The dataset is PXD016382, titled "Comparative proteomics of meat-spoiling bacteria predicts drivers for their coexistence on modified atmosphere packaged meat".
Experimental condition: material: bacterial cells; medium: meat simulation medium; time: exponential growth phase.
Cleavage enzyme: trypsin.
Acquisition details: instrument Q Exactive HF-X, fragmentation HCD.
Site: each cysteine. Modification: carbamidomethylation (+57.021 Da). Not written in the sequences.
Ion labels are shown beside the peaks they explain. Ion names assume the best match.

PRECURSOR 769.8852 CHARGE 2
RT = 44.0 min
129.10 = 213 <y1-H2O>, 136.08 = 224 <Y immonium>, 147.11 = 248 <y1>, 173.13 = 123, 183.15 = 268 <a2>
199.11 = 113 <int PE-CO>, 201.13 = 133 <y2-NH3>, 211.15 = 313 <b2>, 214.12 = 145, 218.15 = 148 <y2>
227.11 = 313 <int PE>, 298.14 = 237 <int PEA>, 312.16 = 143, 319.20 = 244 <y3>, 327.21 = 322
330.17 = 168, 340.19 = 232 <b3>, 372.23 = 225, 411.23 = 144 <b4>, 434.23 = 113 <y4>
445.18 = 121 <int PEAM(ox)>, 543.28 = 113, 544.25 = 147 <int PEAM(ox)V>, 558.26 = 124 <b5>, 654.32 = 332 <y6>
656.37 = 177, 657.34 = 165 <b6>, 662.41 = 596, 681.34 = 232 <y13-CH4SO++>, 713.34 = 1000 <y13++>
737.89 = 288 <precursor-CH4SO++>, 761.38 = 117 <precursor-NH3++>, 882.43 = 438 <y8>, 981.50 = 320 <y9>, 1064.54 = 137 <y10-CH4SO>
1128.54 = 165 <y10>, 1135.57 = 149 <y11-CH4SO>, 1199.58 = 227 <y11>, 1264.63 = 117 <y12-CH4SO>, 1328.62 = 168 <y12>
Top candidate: LPEAM(ox)VIDGYDTAK
Reliability: 99%
Error: +14.6 ppm
Bonds covered: 11 of 13
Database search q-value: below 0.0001
Protein: ADP-dependent (S)-NAD(P)H-hydrate dehydratase (nnrD, A0A5F0MD83)
Species: Carnobacterium divergens
Precursor neutral mass: 1537.756 Da